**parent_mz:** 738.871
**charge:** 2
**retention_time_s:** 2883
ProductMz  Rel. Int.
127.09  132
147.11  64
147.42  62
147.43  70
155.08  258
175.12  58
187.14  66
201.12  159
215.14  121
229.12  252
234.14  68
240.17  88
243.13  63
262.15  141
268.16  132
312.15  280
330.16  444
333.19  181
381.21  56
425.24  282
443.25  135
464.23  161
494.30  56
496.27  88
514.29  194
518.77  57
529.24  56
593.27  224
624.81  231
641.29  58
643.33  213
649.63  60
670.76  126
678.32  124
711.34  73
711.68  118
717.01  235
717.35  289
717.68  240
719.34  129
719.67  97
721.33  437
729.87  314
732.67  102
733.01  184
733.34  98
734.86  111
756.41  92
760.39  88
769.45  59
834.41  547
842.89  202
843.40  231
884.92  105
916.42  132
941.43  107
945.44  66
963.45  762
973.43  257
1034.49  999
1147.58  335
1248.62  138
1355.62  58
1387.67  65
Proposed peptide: DLTLAELQEMASR, high
Mods: none
Chemical formula: C61H105N17O23S
Calculated mass: 1475.7290 Da
Bond coverage: 11 of 12
Residues the ladder does not order: D1-L2
Peak annotations: 175.12 = y1, 262.15 = y2, 333.19 = y3, 464.23 = y4, 593.27 = y5, 721.33 = y6, 834.41 = y7, 963.45 = y8, 1034.49 = y9, 1147.58 = y10, 1248.62 = y11, 624.81 = y11++, 229.12 = b2, 330.16 = b3, 443.25 = b4, 514.29 = b5, 643.33 = b6, 756.41 = b7, 945.44 = y8-H2O, 312.15 = b3-H2O, 425.24 = b4-H2O, 496.27 = b5-H2O, 201.12 = a2, 729.87 = precursor-H2O++, 187.14 = int LT-CO, 215.14 = int LT, 243.13 = int EL

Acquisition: The sample: run type: standard. Fragmentation type: HCD. Material: synthetic peptides.